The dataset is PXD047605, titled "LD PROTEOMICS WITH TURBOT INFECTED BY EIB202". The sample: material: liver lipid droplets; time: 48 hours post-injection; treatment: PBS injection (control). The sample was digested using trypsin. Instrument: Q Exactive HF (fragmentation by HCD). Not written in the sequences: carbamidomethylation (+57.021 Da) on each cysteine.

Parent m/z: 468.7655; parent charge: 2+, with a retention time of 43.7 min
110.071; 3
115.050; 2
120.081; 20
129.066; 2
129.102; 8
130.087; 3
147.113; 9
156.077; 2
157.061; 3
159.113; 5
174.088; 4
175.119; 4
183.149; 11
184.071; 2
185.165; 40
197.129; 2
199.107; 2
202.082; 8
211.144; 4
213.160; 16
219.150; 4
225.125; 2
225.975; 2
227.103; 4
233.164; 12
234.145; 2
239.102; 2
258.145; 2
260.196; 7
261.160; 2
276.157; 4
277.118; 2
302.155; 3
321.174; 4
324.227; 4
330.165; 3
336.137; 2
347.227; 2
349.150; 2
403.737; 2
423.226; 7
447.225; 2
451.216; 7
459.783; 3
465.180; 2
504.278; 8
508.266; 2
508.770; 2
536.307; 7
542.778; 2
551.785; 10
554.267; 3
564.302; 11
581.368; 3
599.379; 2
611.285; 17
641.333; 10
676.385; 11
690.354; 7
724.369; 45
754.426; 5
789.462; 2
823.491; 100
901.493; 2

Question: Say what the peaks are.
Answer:
y1: 147.113
y2: 276.157
y3: 423.226
y4: 554.267
y5: 611.285
y6: 724.369
b2: 213.160
y1-H2O: 129.102
y1-NH3: 130.087
y2-H2O: 258.145
a2: 185.165
int IGM: 302.155
int GMF: 336.137
int GMFE: 465.180
imm. F: 120.081

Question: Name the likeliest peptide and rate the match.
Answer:
1. IVIGMFEK - 99%
Apparently also in the isolation window: NSVSNFLHSLER, charge 3, m/z 468.24; its peaks: y1 175.119, b2 202.082, y4 504.278, y5 641.333, y6 754.426, y7 901.493